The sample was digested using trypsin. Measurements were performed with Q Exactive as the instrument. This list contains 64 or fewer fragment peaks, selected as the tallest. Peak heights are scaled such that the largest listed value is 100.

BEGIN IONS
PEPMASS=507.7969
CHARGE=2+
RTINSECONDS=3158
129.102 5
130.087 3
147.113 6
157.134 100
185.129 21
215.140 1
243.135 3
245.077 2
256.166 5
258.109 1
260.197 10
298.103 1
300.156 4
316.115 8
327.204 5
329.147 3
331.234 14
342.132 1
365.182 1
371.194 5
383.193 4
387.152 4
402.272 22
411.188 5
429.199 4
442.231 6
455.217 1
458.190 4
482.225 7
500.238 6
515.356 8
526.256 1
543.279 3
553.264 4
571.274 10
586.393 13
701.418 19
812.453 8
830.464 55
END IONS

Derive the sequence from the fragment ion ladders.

The 2+ precursor at m/z 507.7969 corresponds to a neutral mass of 1013.579 Da.

From the C-terminus, the y series, with water plus one proton (19.018) as its origin:
y1 147.113: +128.095 = K
y2 260.197: +113.084 = L/I
y3 331.234: +71.037 = A
y4 402.272: +71.038 = A
y5 515.356: +113.084 = L/I
y6 586.393: +71.037 = A
y7 701.418: +115.025 = D
y8 830.464: +129.046 = E
How far from the last y ion to MH+? 184.12 = a gap, perhaps A + L/I

b series, read from the N-terminus, starting from a proton (1.007):
b2 185.129: +184.122 = a gap, perhaps A + L/I
b4 429.199: +244.070 = a gap, perhaps D + E, or M(+15.99) + P
b5 500.238: +71.039 = A

What the steps support is [184.122 Da]EDALAALK; they leave the rest open. Leu and Ile weigh the same, so both are written L.

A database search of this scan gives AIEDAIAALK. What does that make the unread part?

The gap of 184.122 is AI, calculated 184.121.
The peptide's calculated mass is 1013.576 Da.

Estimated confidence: almost certain
Peaks accounted for:
m/z 129.102: y1-H2O
m/z 130.087: y1-NH3
m/z 147.113: y1
m/z 157.134: a2
m/z 185.129: b2
m/z 215.140: internal IE-CO
m/z 243.135: internal IE
m/z 245.077: internal ED
m/z 256.166: internal AIA
m/z 260.197: y2
m/z 298.103: internal EDA-H2O
m/z 300.156: internal DAI
m/z 316.115: internal EDA
m/z 327.204: internal AIAA
m/z 331.234: y3
m/z 371.194: internal DAIA
m/z 402.272: y4
m/z 411.188: b4-H2O
m/z 429.199: b4
m/z 482.225: b5-H2O
m/z 500.238: b5
m/z 515.356: y5
m/z 586.393: y6
m/z 701.418: y7
m/z 812.453: y8-H2O
m/z 830.464: y8